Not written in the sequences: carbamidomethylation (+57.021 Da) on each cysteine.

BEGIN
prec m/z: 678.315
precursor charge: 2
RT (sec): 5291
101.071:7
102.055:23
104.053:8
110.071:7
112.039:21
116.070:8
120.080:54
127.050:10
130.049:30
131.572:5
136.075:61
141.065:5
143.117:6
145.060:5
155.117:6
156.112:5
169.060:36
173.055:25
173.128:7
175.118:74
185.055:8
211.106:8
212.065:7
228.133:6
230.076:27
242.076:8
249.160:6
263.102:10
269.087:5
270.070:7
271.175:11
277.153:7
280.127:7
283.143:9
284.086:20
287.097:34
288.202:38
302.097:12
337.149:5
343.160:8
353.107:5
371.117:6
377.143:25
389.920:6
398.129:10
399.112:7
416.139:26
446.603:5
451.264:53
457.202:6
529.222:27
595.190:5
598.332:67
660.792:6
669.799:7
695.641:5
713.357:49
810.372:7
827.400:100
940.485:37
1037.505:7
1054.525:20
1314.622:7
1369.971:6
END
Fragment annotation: 175.118 (y1+ +R), 288.202 (y2+ +L), 451.264 (y3+ +Y), 598.332 (y4+ +F), 713.357 (y5+ +D), 827.400 (y6+ +N), 940.485 (y7+ +L), 1054.525 (y8+ +N), 130.049 (b1+ +[Acetyl]-S), 302.097 (b3+ +GD), 416.139 (b4+ +N), 529.222 (b5+ +L), 271.175 (y2-NH3+), 810.372 (y6-NH3+), 1037.505 (y8-NH3+), 169.060 (b2-H2O+), 284.086 (b3-H2O+), 398.129 (b4-H2O+), 399.112 (b4-NH3+), 102.055 (a1+), 669.799 (parent-NH3++), 145.060 (internal GD-CO), 173.055 (internal GD), 228.133 (internal NL), 230.076 (internal DN), 249.160 (internal YL-CO), 263.102 (internal DF), 277.153 (internal YL), 287.097 (internal GDN), 343.160 (internal DNL), 377.143 (internal NDF), 457.202 (internal DNLN), 120.080 (Imm-F), 136.075 (Imm-Y)
Interpretation: [Acetyl]-SGDNLNDFYLR, high, 99%
PTMs: acetylation on the N-terminus | Chemical formula: C59H86N16O21 | Calculated monoisotopic mass: 1354.6153 Da | Intensity explained: 81% | Backbone bonds with an ion: 9 of 10 | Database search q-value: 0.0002 | Protein's organism: Brugia malayi | Order not shown by the fragments: G2-D3

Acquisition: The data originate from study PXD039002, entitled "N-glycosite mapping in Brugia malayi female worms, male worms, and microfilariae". Source species: Brugia malayi. Sample details: material: whole worms; time: adult female; treatment: PNGase F deglycosylation in 18O water; extract: total tryptic peptides (no enrichment). Cleaved with trypsin. Fragment spectra were generated by HCD and measured on Q Exactive.